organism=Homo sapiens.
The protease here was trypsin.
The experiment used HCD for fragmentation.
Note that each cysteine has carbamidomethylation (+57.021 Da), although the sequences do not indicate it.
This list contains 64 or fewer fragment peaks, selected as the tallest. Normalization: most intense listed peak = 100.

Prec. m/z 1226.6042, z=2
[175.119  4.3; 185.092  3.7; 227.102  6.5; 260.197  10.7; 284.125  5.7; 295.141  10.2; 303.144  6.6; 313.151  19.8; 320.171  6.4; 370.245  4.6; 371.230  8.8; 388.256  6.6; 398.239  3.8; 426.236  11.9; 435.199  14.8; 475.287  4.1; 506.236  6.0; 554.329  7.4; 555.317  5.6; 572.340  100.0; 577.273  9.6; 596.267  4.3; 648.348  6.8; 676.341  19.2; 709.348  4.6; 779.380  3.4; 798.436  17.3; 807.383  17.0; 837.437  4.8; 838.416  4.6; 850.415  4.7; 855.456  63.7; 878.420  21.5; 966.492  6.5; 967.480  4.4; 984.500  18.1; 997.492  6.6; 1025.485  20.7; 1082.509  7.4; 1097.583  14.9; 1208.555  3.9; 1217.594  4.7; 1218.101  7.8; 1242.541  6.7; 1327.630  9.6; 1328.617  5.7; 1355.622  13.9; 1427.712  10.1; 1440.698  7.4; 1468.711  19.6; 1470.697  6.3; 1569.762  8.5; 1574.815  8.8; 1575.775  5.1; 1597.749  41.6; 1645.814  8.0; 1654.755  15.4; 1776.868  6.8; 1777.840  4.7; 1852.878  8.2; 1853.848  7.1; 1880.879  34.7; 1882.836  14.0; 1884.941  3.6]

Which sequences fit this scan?
YRDAAVMAFGCILEGPEPSQLK (99%)

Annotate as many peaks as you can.
| m/z | ion |
|---|---|
| 260.197 | y2 |
| 388.256 | y3 |
| 475.287 | y4 |
| 572.340 | y5 |
| 798.436 | y7 |
| 855.456 | y8 |
| 984.500 | y9 |
| 1097.583 | y10 |
| 1427.712 | y13 |
| 1645.814 | y15 |
| 1776.868 | y16 |
| 320.171 | b2 |
| 435.199 | b3 |
| 506.236 | b4 |
| 577.273 | b5 |
| 676.341 | b6 |
| 807.383 | b7 |
| 878.420 | b8 |
| 1025.485 | b9 |
| 1082.509 | b10 |
| 1242.541 | b11 |
| 1355.622 | b12 |
| 1468.711 | b13 |
| 1597.749 | b14 |
| 1880.879 | b17 |
| 370.245 | y3-H2O |
| 371.230 | y3-NH3 |
| 554.329 | y5-H2O |
| 555.317 | y5-NH3 |
| 966.492 | y9-H2O |
| 967.480 | y9-NH3 |
| 779.380 | y14-NH3++ |
| 303.144 | b2-NH3 |
| 648.348 | a6 |
| 997.492 | a9 |
| 1327.630 | a12 |
| 1569.762 | a14 |
| 1852.878 | a17 |
| 1217.594 | precursor-H2O++ |
| 1218.101 | precursor-NH3++ |
| 185.092 | internal PS |
| 227.102 | internal PE |
| 284.125 | internal EGP |
| 295.141 | internal PSQ-H2O |
| 313.151 | internal PSQ |
| 426.236 | internal PSQL |

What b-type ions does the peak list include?
b2, b3, b4, b5, b6, b7, b8, b9, b10, b11, b12, b13, b14 and b17.

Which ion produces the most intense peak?
The ion y5 gives the peak at m/z 572.340; it corresponds to the last 5 residues (PSQLK), charge 1+.

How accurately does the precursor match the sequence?
The error is +0.5 ppm, given a calculated m/z of 1226.6036.